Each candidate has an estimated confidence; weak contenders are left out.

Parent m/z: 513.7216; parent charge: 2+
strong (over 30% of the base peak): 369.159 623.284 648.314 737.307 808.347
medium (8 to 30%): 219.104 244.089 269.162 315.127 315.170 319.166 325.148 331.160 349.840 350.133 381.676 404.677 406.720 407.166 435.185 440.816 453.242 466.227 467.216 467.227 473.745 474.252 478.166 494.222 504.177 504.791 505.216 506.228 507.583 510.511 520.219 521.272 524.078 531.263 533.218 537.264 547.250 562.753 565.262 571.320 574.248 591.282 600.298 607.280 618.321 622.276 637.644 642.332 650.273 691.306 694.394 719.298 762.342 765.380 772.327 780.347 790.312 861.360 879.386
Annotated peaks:
ion	m/z
y(6)	533.218
b(3)	331.160
b(4)	494.222
b(5)	565.262
b(6)	622.276
b(7)	737.307
b(7)++	369.159
b(8)	808.347
b(8)++	404.677
b(9)	879.386
b(5)-H2O	547.250
b(7)-H2O	719.298
b(9)-H2O	861.360
a(4)	466.227
a(5)	537.264
a(8)	780.347
prec-NH3++	505.216
internal AGDA	315.127
internal DYA	350.133
ID: SKDYAGDAAE (almost certain)
Elemental formula: C42H63N11O19
Monoisotopic mass: 1025.4302 Da
Precursor error: -1.5 ppm
Intensity explained: 42%
Cleavages seen: 7 of 9
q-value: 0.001
Protein: Embryonic protein DC-8-like (LOC101509550, A0A1S2YPX2)
Cleavage: one end was not made by the enzyme
Order not shown by the fragments: S1-D3

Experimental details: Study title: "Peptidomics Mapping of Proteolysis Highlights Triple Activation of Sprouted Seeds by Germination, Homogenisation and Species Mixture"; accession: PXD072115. Instrument for these spectra: timsTOF Pro.